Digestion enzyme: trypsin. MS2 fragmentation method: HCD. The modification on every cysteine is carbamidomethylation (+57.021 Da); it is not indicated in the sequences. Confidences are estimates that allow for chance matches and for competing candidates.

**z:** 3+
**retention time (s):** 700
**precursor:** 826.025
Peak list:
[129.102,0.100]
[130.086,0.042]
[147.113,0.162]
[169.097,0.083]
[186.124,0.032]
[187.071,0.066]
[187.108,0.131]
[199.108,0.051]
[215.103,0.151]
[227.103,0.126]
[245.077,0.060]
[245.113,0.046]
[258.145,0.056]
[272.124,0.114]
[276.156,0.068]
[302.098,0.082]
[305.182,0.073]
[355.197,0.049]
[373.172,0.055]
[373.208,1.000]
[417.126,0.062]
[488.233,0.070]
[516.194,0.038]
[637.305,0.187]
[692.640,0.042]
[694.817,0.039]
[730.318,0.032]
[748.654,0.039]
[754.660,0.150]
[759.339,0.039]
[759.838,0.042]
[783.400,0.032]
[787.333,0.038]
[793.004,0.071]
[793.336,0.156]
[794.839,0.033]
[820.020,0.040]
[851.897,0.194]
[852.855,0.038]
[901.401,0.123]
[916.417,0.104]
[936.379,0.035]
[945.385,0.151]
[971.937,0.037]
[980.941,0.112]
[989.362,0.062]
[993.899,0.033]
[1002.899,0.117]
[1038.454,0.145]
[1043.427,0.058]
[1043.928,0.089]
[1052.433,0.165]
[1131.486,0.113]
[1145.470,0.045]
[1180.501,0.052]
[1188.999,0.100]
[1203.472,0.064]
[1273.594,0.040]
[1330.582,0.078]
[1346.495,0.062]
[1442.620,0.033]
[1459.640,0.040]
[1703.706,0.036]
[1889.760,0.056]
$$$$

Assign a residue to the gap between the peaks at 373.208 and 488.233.
The gap equals 115.025 and corresponds to aspartate (D), which has a residue mass of 115.027.

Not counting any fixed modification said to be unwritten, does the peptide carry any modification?
No reportable modification.

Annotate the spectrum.
147.113	y1 +K
276.156	y2 +E
373.208	y3 +P
187.108	y3^2+
488.233	y4 +D
1273.594	y11
637.305	y11^2+
694.817	y12^2+ +D
759.339	y13^2+ +E
851.897	y15^2+ +GK
916.417	y16^2+ +E
980.941	y17^2+ +E
1038.454	y18^2+ +D
1131.486	y20^2+ +GE
754.660	y20^3+
1188.999	y21^2+ +D
793.004	y21^3+
215.103	b2 +VD
272.124	b3 +G
516.194	b5 +ED
1203.472	b11
1052.433	b19^2+
129.102	y1-18
130.086	y1-17
258.145	y2-18
355.197	y3-18
971.937	y17-18^2+
1043.427	b19-18^2+
1043.928	b19-17^2+
820.020	parent-18^3+
186.124	GK internal
187.071	GE internal
199.108	PE-28 internal
227.103	PE internal
245.077	ED internal
302.098	DGE internal
373.172	KED internal
417.126	DGED internal
759.838	y13^2+ M+1
793.336	y21^3+ M+1

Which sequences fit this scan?
VDGEDEEGKEDGREEGKEDPEK
P(correct): 0.99